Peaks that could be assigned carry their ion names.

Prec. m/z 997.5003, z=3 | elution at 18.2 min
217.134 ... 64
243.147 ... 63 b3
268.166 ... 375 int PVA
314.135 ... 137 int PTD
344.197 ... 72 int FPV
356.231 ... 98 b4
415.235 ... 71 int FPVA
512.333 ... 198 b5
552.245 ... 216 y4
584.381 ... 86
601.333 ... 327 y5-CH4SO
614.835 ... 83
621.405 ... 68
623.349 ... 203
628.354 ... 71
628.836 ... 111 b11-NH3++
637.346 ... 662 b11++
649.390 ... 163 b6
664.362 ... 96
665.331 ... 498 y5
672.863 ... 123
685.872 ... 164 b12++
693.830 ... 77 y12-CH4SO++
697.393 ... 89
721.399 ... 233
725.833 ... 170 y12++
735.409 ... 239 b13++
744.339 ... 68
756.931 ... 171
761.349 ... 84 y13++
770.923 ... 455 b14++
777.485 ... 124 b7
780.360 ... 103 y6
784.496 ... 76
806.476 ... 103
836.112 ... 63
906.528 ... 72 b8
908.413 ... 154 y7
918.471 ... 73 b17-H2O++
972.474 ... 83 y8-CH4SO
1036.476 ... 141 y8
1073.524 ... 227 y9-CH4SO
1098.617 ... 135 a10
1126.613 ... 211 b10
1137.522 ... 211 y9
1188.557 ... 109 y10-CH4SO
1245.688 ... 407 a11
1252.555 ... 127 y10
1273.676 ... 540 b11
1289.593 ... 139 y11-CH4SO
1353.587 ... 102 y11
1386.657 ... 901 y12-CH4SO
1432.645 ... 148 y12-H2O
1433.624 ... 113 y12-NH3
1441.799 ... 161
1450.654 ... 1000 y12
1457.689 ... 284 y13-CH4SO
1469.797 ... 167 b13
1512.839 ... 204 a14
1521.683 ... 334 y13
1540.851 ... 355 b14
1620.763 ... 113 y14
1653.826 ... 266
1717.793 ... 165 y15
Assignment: GGKIRHKEGYFPVAPTDTQQDIRTEM(ox)
ID confidence: 0.99
Formula: C129H204N38O42S; Calculated mass: 2989.4716 Da; Precursor error: +2.5 ppm; Share of listed intensity explained: 84%; Backbone bonds with an ion: 19 of 25; Source protein: Glutamine synthetase (glnA, A0A0K2G9R8); Measured neutral mass: 2989.479 Da

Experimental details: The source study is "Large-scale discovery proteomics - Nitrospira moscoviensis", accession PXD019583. In terms of species, the sample is from Nitrospira moscoviensis. The sample: strain: M-1; genome: NZ_CP011801.1; material: cells; medium: NOB mineral salts medium with nitrite; setting: membrane bioreactor, steady state; extract: membrane protein fraction (DDM solubilised). The proteins underwent chymotrypsin digestion. Spectrometer: Q Exactive.